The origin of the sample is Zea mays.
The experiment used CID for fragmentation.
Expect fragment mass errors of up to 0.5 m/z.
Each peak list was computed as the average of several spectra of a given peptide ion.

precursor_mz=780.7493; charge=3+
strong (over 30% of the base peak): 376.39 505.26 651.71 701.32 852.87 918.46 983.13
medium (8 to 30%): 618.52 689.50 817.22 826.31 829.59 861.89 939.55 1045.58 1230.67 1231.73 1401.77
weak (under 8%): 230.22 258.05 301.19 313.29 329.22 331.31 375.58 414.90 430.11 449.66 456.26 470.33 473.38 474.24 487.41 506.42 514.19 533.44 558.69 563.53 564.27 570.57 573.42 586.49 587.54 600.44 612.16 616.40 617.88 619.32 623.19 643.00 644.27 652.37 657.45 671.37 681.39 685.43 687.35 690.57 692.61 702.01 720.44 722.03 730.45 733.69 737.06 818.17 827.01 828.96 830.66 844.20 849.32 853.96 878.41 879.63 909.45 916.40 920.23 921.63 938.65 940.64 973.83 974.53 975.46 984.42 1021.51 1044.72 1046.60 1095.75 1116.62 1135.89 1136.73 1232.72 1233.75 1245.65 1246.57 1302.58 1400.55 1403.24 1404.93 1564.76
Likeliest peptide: [TMT6plex]-TVDANVSEAEGVYSALEK[TMT6plex] (99%)
Molecular formula: C96[13C]8H168N22[15N]2O36; Monoisotopic mass: 2339.2262 Da; Explained intensity: 72%; Order taken from the database: T1-N5
What each peak is:
852.87	b15-H2O²⁺
918.46	b16²⁺
701.32	b12²⁺
505.26	y2
983.13	b17²⁺
376.39	y1
651.71	b11²⁺
618.52	y3
829.59	b6
1401.77	b12
826.31	b14²⁺
861.89	b15²⁺
689.50	y4
1045.58	b8
939.55	y6
487.41	y2-H2O
1245.65	b10
600.44	y3-H2O
921.63	y6-H2O
916.40	b7
1116.62	b9
730.45	b5
940.64	y6+i
1564.76	b13
1046.60	b8+i
506.42	y2+i
1302.58	b11
643.00	b11-H2O²⁺
690.57	y4+i
1095.75	y8
830.66	b6+i
1246.57	b10+i